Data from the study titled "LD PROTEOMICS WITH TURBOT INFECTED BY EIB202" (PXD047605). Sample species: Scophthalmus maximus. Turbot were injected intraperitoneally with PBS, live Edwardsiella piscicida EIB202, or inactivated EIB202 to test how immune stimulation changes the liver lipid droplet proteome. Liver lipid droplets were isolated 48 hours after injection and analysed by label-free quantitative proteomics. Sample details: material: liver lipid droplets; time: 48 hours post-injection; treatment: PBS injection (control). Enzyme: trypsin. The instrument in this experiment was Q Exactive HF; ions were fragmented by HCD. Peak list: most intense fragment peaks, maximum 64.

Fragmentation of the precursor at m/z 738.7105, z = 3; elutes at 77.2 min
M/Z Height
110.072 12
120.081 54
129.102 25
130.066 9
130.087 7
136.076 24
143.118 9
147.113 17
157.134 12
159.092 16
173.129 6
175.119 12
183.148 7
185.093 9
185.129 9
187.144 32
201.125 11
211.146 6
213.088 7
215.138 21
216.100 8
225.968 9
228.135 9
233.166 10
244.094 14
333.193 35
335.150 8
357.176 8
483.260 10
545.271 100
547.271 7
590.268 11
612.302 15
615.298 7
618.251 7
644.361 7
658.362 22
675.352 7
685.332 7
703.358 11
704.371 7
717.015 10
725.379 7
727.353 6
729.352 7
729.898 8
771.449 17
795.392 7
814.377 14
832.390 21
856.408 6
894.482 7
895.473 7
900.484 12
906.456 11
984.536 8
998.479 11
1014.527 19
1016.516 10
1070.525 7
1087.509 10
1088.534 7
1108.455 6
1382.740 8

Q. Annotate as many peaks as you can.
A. y1 +K 147.11, y2 +W 333.19, y4 +PD 545.27, y5 +I 658.36, y6 +L 771.45, y7 +E 900.48, y8 +N 1014.53, y12 1382.74, b2 +TL 215.14, b6 590.27, b7 +L 703.36, b8 +E 832.39, b11 +PSA 1087.51, y1-H2O 129.10, y1-NH3 130.09, y3-NH3^2 216.10, b7-H2O 685.33, b8-H2O 814.38, b10-H2O 998.48, a2 187.14, a7 675.35, internal AL-CO 157.13, internal LS-CO 173.13, internal IP-CO 183.15, internal PS 185.09, internal AL 185.13, internal LS 201.13, internal IP 211.15, internal PD 213.09, internal LN 228.14, internal NE 244.09, internal LNE 357.18, internal PSALN 483.26, internal PSALNE 612.30, Imm-W 159.09

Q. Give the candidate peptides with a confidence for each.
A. TLSGAC[Carbamidomethyl]LEPSALNELIPDWK
Conf.: confident, 99%